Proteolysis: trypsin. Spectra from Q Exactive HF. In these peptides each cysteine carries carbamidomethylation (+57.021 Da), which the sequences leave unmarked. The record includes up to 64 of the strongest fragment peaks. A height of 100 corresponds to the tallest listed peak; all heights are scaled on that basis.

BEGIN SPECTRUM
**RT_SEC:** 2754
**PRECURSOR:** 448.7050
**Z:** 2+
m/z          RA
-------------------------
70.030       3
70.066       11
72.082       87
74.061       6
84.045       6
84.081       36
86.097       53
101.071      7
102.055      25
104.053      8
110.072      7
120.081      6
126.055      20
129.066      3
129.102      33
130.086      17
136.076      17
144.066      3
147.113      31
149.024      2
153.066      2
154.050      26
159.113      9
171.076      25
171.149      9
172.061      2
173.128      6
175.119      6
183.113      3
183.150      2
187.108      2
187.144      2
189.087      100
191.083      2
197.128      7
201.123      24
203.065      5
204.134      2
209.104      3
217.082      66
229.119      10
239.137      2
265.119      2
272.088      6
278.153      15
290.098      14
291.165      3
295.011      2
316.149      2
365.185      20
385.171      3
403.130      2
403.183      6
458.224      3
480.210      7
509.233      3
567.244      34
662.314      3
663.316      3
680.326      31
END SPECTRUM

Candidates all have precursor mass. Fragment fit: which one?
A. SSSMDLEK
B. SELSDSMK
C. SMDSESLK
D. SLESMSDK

Answer: B

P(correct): 0.99
Explained peaks:
ion	m/z
y_1	147.113
y_2	278.153
y_3	365.185
y_4	480.210
y_5	567.244
y_6	680.326
b_2	217.082
y_1-H2O	129.102
y_1-NH3	130.086
y_6-H2O	662.314
a_2	189.087
int(LS-CO)	173.128
int(LS-H2O)	183.113
int(LS)	201.123
int(SD)	203.065
int(SDS-H2O)	272.088
int(SDS)	290.098
int(LSD)	316.149
int(LSDS)	403.183
immonium E-H2O	84.045
immonium K-NH3	84.081
immonium L/I	86.097
immonium E	102.055
immonium M	104.053